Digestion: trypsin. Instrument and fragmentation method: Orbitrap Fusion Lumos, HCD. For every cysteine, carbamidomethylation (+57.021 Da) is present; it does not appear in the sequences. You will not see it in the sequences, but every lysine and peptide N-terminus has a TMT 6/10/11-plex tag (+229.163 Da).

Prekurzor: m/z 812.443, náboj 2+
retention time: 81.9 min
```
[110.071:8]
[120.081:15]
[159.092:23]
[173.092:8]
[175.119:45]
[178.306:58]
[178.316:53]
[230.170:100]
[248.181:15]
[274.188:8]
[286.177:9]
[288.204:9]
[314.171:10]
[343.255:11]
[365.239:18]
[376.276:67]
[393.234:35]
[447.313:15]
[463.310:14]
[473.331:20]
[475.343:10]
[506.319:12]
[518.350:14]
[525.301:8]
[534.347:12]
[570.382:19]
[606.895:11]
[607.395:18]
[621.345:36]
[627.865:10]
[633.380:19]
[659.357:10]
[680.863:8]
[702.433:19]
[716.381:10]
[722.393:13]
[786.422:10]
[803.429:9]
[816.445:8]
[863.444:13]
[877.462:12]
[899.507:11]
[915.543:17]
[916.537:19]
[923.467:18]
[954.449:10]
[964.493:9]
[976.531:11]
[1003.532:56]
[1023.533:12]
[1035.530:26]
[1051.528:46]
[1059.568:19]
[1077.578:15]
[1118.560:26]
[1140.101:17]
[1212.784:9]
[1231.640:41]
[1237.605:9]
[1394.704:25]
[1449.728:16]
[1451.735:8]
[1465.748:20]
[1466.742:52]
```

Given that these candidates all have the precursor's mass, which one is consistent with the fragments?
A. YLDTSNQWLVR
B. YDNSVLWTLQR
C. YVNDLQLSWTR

A fits best.

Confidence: confident
Explained peaks: {"Imm-W": 159.092, "y1": 175.119, "cleaved tag": 230.170, "y2": 274.188, "a1": 365.239, "b1": 393.234, "b2": 506.319, "b3": 621.345, "b4": 722.393, "precursor-H2O 2+": 803.429, "b6": 923.467, "y8": 1003.532, "a7": 1023.533, "b7": 1051.528, "y9": 1118.560, "y10": 1231.640, "b8": 1237.605}